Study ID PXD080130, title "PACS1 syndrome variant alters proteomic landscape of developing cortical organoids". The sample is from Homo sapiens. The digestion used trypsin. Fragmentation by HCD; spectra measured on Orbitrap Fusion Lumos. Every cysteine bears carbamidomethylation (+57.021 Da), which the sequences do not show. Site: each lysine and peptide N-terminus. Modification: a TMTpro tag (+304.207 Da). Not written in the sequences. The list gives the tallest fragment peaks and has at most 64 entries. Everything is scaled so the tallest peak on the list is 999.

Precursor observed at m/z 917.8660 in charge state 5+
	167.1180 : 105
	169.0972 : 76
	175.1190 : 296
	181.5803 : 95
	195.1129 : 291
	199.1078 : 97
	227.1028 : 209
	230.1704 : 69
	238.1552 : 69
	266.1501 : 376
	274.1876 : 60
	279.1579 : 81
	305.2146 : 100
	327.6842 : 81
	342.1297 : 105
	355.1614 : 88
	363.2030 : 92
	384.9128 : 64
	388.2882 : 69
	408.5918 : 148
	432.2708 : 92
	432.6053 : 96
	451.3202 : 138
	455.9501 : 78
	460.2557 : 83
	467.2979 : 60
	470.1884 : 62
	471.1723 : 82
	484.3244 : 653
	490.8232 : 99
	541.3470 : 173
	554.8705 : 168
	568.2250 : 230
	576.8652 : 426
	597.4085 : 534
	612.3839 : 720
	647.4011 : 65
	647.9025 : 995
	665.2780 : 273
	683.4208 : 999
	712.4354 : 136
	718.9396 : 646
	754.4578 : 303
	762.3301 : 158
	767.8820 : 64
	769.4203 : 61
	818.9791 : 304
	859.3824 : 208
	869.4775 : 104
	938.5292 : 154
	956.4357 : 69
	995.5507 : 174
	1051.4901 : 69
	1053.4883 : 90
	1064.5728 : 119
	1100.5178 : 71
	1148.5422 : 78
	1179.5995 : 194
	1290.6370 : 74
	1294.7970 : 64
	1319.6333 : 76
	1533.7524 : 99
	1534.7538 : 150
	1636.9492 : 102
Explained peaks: {"167.1180": "internal PP-CO", "169.0972": "internal PA", "175.1190": "y1", "195.1129": "internal PP", "199.1078": "internal EP-CO", "227.1028": "internal EP", "266.1501": "internal PPA", "274.1876": "y2", "305.2146": "whole tag", "342.1297": "internal EDP", "355.1614": "internal PEQ", "363.2030": "internal PPAP", "460.2557": "internal PPAPP", "467.2979": "y4-NH3", "470.1884": "internal DPEQ", "471.1723": "internal PEED", "484.3244": "y4", "490.8232": "b4²⁺", "541.3470": "b5²⁺", "568.2250": "internal PPEED", "576.8652": "b6²⁺", "597.4085": "y5", "612.3839": "b7²⁺", "647.9025": "b8²⁺", "665.2780": "internal PPPEED", "683.4208": "b9²⁺", "712.4354": "y6", "718.9396": "b10²⁺", "754.4578": "b11²⁺", "818.9791": "b12²⁺", "938.5292": "y8", "995.5507": "y9", "1064.5728": "y10-H3PO4", "1179.5995": "y11-H3PO4", "1294.7970": "b8", "1533.7524": "y14-H3PO4", "1534.7538": "y14-H3PO4+i", "1636.9492": "b12"}
Peptide matches: {"KTAATAAAAAAEPPAPPPPPPPEEDPEQDS(+79.97)GPEDLPLVR": 0.99}
Modifications: phosphorylation on S30; Chemical formula: C187[13C]14H317N46[15N]4O69P; Error: +0.3 ppm; Bond coverage: 16 of 38; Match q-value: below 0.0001; Protein match: Retinoblastoma-associated protein (RB1, P06400); Neutral mass: 4584.294 Da